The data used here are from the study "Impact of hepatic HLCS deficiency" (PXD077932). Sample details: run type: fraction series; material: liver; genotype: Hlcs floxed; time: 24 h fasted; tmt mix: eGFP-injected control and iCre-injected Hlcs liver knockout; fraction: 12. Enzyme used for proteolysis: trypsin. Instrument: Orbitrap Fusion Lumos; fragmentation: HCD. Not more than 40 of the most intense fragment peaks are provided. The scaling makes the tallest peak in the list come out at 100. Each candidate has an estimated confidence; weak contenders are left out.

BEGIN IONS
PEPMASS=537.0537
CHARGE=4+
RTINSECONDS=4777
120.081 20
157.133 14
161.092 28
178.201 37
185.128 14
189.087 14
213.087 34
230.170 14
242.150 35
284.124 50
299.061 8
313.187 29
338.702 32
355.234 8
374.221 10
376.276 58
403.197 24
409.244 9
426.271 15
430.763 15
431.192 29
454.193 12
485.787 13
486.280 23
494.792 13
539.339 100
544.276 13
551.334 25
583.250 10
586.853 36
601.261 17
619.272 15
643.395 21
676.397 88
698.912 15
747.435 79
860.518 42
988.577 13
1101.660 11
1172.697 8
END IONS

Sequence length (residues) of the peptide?
Residues: 17.

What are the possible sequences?
TSPDAFIQLALQLAHYK(+229.16)
Probability: 99%

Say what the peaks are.
376.276	y1
539.339	y2
676.397	y3
338.702	y3++
747.435	y4
374.221	y4++
860.518	y5
430.763	y5++
988.577	y6
494.792	y6++
1101.660	y7
551.334	y7++
1172.697	y8
586.853	y8++
643.395	y9++
189.087	b2
619.272	b6
486.280	y6-NH3++
698.912	y10-NH3++
454.193	b5-H2O
601.261	b6-H2O
161.092	a2
157.133	int LA-CO
185.128	int LA
213.087	int PD
242.150	int IQ
284.124	int PDA
313.187	int QLA
355.234	int IQL
426.271	int IQLA
431.192	int PDAF
544.276	int PDAFI
120.081	imm. F
230.170	intact tag

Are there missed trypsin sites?
It has none.

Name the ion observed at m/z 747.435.
The peak at m/z 747.435 is the ion y4, which here means the last 4 residues (AHYK), charge 1+.